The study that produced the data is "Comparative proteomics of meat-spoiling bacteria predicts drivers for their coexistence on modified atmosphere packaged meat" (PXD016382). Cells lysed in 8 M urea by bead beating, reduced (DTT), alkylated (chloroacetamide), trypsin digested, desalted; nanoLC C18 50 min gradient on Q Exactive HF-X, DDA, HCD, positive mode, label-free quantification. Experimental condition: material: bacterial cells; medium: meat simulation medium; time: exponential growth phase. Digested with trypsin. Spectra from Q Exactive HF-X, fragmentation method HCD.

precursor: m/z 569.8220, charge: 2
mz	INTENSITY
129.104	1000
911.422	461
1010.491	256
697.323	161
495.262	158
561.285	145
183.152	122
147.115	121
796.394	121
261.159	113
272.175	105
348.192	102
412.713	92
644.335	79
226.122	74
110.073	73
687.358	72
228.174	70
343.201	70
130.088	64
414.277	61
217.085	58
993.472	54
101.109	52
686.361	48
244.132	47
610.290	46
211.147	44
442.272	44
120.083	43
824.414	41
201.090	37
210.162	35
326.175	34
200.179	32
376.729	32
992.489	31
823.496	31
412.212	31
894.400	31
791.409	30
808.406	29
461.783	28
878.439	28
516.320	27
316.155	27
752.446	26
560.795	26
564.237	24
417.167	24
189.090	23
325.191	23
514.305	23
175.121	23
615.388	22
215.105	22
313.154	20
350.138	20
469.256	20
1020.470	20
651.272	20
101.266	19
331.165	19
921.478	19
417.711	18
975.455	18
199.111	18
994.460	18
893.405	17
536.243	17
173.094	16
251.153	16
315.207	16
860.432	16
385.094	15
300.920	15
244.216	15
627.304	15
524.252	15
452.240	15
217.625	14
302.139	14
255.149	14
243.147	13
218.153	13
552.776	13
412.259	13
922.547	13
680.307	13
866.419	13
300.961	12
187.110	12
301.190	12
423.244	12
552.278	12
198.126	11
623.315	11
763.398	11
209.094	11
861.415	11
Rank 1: SEVAHVANLAK
Chance of being right: 90%
Formula: C49H83N15O16 | Precursor mass error: +13.4 ppm | Share of listed intensity explained: 31% | Bonds covered: 8 of 10 | Protein: Aspartyl/glutamyl-tRNA(Asn/Gln) amidotransferase subunit C (gatC, A0AB35G1W9) | Residues the ladder does not order: S1-E2, A7-N8
Explained peaks: y1-H2O (129.104) | y1 (147.115) | immonium H (110.073) | y1-NH3 (130.088) | b2 (217.085) | immonium K (101.109) | y7(2+) (376.729) | y8 (823.496) | b8 (808.406) | y9(2+) (461.783) | y5 (516.320) | b3 (316.155) | y7 (752.446) | a2 (189.090) | y6 (615.388) | b5 (524.252) | b9-H2O(2+) (452.240) | y2 (218.153) | y9 (922.547) | b6 (623.315)